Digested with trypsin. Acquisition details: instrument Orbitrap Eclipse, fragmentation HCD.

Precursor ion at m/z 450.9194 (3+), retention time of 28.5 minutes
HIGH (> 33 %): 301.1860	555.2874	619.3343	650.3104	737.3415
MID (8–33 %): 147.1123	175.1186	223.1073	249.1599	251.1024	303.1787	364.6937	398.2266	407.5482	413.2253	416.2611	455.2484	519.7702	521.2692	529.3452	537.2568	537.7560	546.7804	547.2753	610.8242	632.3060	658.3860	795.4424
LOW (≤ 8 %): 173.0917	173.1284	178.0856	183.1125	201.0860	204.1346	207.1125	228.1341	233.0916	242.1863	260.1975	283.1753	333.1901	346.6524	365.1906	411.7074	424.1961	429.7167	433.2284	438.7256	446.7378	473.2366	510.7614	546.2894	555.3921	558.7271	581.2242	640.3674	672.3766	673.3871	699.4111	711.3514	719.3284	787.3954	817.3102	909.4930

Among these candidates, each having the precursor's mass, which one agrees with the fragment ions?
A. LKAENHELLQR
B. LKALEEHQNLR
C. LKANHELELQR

It's A: LKAENHELLQR. How many b and y ions does each candidate match? 14 for A, 5 for B and 8 for C.

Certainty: 99%
Assigned peaks:
mz,ion
173.0917,int. AE-CO
175.1186,y1
201.0860,int. AE
242.1863,b2
303.1787,y2
398.2266,y6++
411.7074,b7++
413.2253,y10+++
416.2611,y3
446.7378,y7-NH3++
455.2484,y7++
510.7614,y8-H2O++
519.7702,y8++
529.3452,y4
546.7804,y9-NH3++
555.2874,y9++
610.8242,y10-NH3++
619.3343,y10++
658.3860,y5
795.4424,y6
909.4930,y7